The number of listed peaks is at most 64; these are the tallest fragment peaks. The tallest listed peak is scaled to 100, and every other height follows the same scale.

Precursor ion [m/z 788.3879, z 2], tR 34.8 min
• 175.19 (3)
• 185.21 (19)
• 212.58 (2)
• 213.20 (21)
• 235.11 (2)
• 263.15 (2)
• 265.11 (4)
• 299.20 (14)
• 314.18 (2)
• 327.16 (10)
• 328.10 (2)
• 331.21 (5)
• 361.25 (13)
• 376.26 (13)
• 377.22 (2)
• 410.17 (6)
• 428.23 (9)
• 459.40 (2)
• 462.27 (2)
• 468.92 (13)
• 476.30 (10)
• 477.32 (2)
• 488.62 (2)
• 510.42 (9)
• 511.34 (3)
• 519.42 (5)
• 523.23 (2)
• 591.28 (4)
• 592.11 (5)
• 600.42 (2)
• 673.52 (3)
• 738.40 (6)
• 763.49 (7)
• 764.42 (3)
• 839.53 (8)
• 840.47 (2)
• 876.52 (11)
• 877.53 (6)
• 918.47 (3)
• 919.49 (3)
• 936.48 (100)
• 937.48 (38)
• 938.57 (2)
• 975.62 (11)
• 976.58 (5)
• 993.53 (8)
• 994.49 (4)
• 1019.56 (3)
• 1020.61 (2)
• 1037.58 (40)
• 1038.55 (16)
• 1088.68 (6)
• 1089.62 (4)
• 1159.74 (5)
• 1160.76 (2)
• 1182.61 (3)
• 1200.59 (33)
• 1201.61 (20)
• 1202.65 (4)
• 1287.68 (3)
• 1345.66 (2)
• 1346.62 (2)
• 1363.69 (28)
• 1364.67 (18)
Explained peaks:
mz,ion
175.19,y1
185.21,a2
213.20,b2
361.25,y3
376.26,b3
377.22,b3 13C
468.92,y8++
476.30,y4
477.32,y4 13C
510.42,y9-H2O++
519.42,y9++
591.28,y5
738.40,y6
839.53,y7
840.47,y7 13C
918.47,y8-H2O
936.48,y8
937.48,y8 13C
1019.56,y9-H2O
1037.58,y9
1038.55,y9 13C
1182.61,y10-H2O
1200.59,y10
1201.61,y10 13C
1345.66,y11-H2O
1363.69,y11
1364.67,y11 13C
ID: LVYYTPTFDDSVR
Probability correct: 0.99
Precursor mass error: -0.3 ppm
Matched intensity: 72%
Backbone bonds with an ion: 10 of 12
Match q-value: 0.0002
Observed mass: 1574.761 Da

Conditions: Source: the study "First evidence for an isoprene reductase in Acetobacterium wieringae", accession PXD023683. An anaerobic enrichment culture dominated by Acetobacterium wieringae (with a minor Comamonas sp.) was grown on H2/bicarbonate with or without isoprene to find proteins involved in isoprene reduction to methylbutene. Label-free comparative metaproteomics of replicate cultures from both conditions was combined with metagenome-assembled genomes. The digest was prepared with trypsin. Tandem mass spectra were obtained on Orbitrap Fusion Lumos by means of HCD fragmentation. Low-resolution MS/MS; allow 0.5 m/z on fragment masses.